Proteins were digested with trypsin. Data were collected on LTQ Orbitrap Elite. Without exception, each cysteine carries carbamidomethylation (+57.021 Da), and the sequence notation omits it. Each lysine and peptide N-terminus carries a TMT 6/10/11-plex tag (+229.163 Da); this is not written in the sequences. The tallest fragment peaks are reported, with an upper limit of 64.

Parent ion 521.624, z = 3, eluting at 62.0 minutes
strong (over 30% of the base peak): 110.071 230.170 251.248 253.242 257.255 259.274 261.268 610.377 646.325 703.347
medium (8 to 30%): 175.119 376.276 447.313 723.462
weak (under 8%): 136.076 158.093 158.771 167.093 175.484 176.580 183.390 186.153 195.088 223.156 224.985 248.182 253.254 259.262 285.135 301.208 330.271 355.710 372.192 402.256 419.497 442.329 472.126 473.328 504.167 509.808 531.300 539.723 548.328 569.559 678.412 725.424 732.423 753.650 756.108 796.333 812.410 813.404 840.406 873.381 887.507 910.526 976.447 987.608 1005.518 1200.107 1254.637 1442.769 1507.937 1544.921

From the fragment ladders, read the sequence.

A precursor at m/z 521.624 with charge 3+ means a neutral mass of 1561.850 Da.

y series, C-terminal end first, starting from the mass of water plus a proton (19.018):
y1 376.276: +357.258 = K(+229.16)
y2 447.313: +71.037 = A
y3 610.377: +163.064 = Y
y4 723.462: +113.085 = L/I
MH+ minus the last y ion: 839.40 = an unresolved gap

The b ladder begins at 1.007 (a proton) and is read from the N-terminus:
b1 301.208: +300.201 = A with the terminal +229.16
b2 402.256: +101.048 = T
b3 531.300: +129.044 = E
b4 646.325: +115.025 = D
b5 703.347: +57.022 = G
b6 840.406: +137.059 = H

The match is the peptide ATEDGHIYAK. Its calculated mass is 1561.851 Da. The steps do not tell L from I, so the letters chosen there are not shown by the ladders.

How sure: secure
Assignments: {"376.276": "y1+ +K", "447.313": "y2+ +A", "610.377": "y3+ +Y", "723.462": "y4+ +I", "301.208": "b1+ +A", "402.256": "b2+ +T", "531.300": "b3+ +E", "646.325": "b4+ +D", "703.347": "b5+ +G", "840.406": "b6+ +H", "812.410": "a6+", "110.071": "imm(H)", "136.076": "imm(Y)", "230.170": "intact tag"}